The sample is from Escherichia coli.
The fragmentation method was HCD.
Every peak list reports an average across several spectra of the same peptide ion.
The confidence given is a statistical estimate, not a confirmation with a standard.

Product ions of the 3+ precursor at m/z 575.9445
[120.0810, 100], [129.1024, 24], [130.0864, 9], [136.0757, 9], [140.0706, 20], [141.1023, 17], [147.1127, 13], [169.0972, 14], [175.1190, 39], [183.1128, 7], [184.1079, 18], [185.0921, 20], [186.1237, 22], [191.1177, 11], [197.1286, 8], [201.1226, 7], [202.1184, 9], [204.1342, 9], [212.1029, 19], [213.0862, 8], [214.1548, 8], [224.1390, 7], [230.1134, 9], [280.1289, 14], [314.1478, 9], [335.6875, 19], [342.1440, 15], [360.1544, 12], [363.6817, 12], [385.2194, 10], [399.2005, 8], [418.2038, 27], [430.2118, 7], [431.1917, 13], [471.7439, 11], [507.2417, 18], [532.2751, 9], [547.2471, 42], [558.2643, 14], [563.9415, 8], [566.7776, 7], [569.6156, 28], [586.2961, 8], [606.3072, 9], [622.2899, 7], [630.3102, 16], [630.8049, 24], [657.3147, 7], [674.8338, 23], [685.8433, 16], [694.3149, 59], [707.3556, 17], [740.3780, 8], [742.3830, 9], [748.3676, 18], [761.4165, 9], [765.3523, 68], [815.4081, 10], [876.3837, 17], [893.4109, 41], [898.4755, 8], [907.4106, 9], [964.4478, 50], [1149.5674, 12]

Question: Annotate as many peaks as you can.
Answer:
120.08	imm F
765.35	y6
694.31	y5
964.45	y8
547.25	y4
893.41	y7
175.12	y1
418.20	y3
630.80	y10-H2O++
212.10	b2-H2O
876.38	y7-NH3
558.26	b5-H2O
431.19	b4-NH3
360.15	b3-NH3
815.41	b7-H2O
202.12	a2
230.11	b2
213.09	b2-NH3
430.21	b4-H2O
566.78	y9-H2O++

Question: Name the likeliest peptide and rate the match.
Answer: QTFAQK[Carboxymethyl]AQAFEQDR (almost certain)

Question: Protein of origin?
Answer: Chaperone protein Skp (skp, P0AEU7), residues 92 to 105.

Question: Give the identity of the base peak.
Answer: mz=120.0810; ion=imm F; description=the immonium ion of phenylalanine